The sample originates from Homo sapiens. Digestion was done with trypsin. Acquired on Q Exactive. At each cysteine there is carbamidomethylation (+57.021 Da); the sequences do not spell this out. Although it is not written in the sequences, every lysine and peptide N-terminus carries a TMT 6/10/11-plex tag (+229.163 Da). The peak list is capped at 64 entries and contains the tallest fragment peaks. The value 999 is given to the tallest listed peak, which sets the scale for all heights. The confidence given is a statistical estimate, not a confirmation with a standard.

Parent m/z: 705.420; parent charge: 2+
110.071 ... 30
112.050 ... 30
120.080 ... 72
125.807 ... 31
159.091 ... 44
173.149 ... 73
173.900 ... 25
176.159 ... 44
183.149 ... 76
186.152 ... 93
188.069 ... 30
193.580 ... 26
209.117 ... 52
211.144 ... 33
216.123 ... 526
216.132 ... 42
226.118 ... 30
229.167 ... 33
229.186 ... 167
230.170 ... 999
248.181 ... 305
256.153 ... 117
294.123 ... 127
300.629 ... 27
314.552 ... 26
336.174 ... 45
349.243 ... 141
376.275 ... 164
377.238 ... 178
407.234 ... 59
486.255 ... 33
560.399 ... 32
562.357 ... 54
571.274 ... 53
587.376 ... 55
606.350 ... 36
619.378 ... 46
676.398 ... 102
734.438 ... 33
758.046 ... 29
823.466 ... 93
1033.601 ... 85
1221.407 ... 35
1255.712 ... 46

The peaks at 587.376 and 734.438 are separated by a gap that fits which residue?
Peak-to-peak difference 147.062; matches phenylalanine (F), residue mass 147.068.

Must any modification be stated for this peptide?
No, there is none to report.

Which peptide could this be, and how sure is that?
FPLFGGWK
Confidence in the match: 0.99

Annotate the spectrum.
120.08 immonium F, 159.09 immonium W, 230.17 whole tag, 349.24 a(1), 376.28 y(1), 377.24 b(1), 562.36 y(2), 587.38 b(3), 619.38 y(3), 676.40 y(4), 734.44 b(4), 823.47 y(5), 1033.60 y(7)

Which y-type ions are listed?
y1, y2, y3, y4, y5 and y7.